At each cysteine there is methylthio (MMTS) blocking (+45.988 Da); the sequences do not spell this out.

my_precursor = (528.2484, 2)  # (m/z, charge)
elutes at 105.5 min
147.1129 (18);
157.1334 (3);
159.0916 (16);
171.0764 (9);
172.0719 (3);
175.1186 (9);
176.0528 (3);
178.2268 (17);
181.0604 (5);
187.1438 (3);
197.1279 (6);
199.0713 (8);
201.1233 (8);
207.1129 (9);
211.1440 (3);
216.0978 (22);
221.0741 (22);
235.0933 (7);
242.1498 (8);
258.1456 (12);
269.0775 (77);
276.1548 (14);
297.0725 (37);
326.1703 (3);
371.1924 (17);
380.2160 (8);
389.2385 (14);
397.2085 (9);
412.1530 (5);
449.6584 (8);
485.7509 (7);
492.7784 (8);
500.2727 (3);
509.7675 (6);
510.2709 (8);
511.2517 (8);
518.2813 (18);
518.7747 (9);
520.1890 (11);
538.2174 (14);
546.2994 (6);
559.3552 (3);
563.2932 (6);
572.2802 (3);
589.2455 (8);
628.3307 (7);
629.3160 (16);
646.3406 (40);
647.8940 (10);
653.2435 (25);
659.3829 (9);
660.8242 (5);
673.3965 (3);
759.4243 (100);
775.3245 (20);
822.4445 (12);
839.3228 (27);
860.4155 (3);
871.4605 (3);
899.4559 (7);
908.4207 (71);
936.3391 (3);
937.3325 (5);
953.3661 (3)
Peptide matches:
#1 FCIQEIEK	0.99
Modified residues: only the fixed ones; Chemical formula: C46H74N10O14S2; Calculated monoisotopic mass: 1054.4827 Da; Bond coverage: 7 of 7; Protein match: RRP12-like protein (Rrp12, Q6P5B0); Organism: Mus musculus
Explained peaks: 147.1129 y1, 276.1548 y2, 389.2385 y3, 518.2813 y4, 646.3406 y5, 759.4243 y6, 380.2160 y6++, 908.4207 y7, 297.0725 b2, 538.2174 b4, 258.1456 y2-H2O, 500.2727 y4-H2O, 628.3307 y5-H2O, 629.3160 y5-NH3, 269.0775 a2, 242.1498 IQ internal, 371.1924 IQE internal, 520.1890 CIQE internal

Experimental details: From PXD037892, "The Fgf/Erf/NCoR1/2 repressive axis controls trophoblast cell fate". Species: Mus musculus. The proteins were cleaved with trypsin. Tandem mass spectra were obtained by HCD.